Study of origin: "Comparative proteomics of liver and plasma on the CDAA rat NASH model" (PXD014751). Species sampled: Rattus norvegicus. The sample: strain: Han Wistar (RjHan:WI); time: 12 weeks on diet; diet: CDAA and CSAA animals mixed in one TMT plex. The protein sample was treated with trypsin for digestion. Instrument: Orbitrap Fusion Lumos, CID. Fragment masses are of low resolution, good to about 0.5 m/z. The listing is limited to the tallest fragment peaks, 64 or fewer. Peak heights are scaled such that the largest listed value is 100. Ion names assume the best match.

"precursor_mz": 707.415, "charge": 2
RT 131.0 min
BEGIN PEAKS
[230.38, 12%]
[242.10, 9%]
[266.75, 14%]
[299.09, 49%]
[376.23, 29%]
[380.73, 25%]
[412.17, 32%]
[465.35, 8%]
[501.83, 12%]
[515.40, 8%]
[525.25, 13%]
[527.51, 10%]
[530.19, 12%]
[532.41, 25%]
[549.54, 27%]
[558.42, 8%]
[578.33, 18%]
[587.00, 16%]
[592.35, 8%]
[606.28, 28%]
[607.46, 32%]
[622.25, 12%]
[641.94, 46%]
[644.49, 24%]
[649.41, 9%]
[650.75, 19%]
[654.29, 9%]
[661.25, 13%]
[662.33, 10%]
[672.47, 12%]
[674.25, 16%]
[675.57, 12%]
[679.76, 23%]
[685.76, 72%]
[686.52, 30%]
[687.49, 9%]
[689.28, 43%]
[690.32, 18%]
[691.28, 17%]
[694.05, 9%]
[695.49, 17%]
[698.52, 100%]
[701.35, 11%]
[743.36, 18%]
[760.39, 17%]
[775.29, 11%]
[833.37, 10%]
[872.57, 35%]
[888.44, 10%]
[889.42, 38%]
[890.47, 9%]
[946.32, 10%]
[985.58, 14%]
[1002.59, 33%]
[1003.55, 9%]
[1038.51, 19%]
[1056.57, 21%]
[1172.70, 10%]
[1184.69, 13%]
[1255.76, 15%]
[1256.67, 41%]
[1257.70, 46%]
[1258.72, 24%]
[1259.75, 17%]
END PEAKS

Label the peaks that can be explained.
242.10 = b2, 299.09 = b3, 376.23 = y1, 412.17 = b4, 501.83 = y6++, 525.25 = b5, 532.41 = y2, 558.42 = y7++, 587.00 = y8++, 654.29 = b6, 661.25 = y3, 698.52 = p-H2O++, 760.39 = y4, 889.42 = y5, 890.47 = y5 isotope, 985.58 = y6-NH3, 1002.59 = y6, 1003.55 = y6 isotope, 1038.51 = b9, 1172.70 = y8

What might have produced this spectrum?
[+42.0106]-AQGLIEVERK[+229.1629]
Est. probability: 0.99